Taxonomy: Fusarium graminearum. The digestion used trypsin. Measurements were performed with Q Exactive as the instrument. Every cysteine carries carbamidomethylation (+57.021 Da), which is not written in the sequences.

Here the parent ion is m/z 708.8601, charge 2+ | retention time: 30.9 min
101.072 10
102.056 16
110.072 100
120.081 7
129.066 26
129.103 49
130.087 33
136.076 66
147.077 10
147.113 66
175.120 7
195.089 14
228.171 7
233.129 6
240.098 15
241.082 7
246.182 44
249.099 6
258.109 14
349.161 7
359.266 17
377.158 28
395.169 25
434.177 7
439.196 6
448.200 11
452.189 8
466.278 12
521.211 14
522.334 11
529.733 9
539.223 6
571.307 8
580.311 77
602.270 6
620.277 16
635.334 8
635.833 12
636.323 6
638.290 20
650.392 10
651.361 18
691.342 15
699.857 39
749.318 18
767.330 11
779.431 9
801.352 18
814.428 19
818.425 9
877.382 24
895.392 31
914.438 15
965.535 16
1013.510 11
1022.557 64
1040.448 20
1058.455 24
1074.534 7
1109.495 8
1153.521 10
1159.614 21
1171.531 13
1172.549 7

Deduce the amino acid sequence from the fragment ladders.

The precursor ion (m/z 708.8601, charge 2+) has a neutral mass of 1415.706 Da.

y ions: C-terminus first, starting mass water plus a proton (19.018):
y1 147.113: +128.095 = K
y2 246.182: +99.069 = V
y3 359.266: +113.084 = L/I
y4 522.334: +163.068 = Y
y5 650.392: +128.058 = Q
y6 779.431: +129.039 = E
y8 965.535: +186.104 = a gap that could be S + V
y9 1022.557: +57.022 = G
y10 1159.614: +137.057 = H
Step from the last y ion to MH+: 257.10 = a gap that could be A + W, or C(+57.02) + P, or E + Q

b series (read from the N-terminus; start 1.007, a proton):
b2 258.109: +257.102 = a gap that could be A + W, or C(+57.02) + P, or E + Q
b3 395.169: +137.060 = H
b4 452.189: +57.020 = G
b5 539.223: +87.034 = S
b6 638.290: +99.067 = V
b7 767.330: +129.040 = E
b8 895.392: +128.062 = Q
b9 1058.455: +163.063 = Y
b10 1171.531: +113.076 = L/I
MH+ - H2O - last b ion: 227.17 = a gap that could be K + V

So far the sequence reads [257.102]HGSVEQYLVK, with masses in place of the unread parts. Leu and Ile weigh the same, so both are written L.

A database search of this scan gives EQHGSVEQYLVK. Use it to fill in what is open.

257.102 Da is EQ, whose residues add up to 257.101.
The peptide's calculated mass is 1415.704 Da.

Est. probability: 99%
Fragment ions: y1 = 147.113, y2 = 246.182, y3 = 359.266, y4 = 522.334, y5 = 650.392, y6 = 779.431, y8 = 965.535, y9 = 1022.557, y10 = 1159.614, y10^2 = 580.311, b2 = 258.109, b3 = 395.169, b4 = 452.189, b5 = 539.223, b6 = 638.290, b7 = 767.330, b8 = 895.392, b8^2 = 448.200, b9 = 1058.455, b9^2 = 529.733, b10 = 1171.531, y1-H2O = 129.103, y1-NH3 = 130.087, y2-H2O = 228.171, y10-H2O^2 = 571.307, y11-H2O^2 = 635.334, y11-NH3^2 = 635.833, b2-H2O = 240.098, b2-NH3 = 241.082, b3-H2O = 377.158, b4-H2O = 434.177, b5-H2O = 521.211, b6-H2O = 620.277, b7-H2O = 749.318, b8-H2O = 877.382, b8-H2O^2 = 439.196, b9-H2O = 1040.448, b10-H2O = 1153.521, a1 = 102.056, parent-H2O^2 = 699.857, int HG = 195.089, Imm-Q = 101.072, Imm-H = 110.072, Imm-Y = 136.076